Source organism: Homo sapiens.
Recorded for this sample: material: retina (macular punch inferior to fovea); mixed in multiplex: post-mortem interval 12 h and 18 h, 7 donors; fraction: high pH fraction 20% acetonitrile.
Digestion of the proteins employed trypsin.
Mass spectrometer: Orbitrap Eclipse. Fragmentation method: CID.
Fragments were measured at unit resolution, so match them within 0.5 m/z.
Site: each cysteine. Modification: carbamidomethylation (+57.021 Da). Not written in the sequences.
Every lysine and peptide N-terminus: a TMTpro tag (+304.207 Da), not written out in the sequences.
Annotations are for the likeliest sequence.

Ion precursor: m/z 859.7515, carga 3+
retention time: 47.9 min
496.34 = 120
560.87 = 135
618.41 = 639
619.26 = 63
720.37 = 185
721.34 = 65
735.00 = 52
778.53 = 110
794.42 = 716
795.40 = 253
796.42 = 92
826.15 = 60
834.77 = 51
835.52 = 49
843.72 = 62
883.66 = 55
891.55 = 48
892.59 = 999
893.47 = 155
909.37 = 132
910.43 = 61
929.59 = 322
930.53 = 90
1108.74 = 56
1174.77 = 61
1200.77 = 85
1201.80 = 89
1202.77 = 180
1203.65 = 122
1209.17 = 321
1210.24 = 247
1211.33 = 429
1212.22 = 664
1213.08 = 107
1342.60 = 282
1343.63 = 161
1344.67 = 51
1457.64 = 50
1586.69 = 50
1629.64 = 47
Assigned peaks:
  892.59 b14++
  794.42 y8
  929.59 y17++
  795.40 y8 iso1
  720.37 b5
  560.87 b8++
  909.37 y9
  496.34 b7++
  778.53 b12++
  1201.80 b21++
  721.34 b5 iso1
  910.43 y9 iso1
  826.15 b13-H2O++
  1108.74 y21++
  883.66 b14-H2O++
  735.00 b11++
  834.77 b13++
  1586.69 y15
  1457.64 y14
  891.55 y9-H2O
Peptide call: GVSGDRDENSFSLN[Deamidated]SSISSSAR
Reliability: moderate
Other contenders: GVSGDRDEN[Deamidated]SFSLNSSISSSAR [very weak]
Same sequence; the site is what is uncertain.
Species: Homo sapiens | Measured neutral mass: 2576.233 Da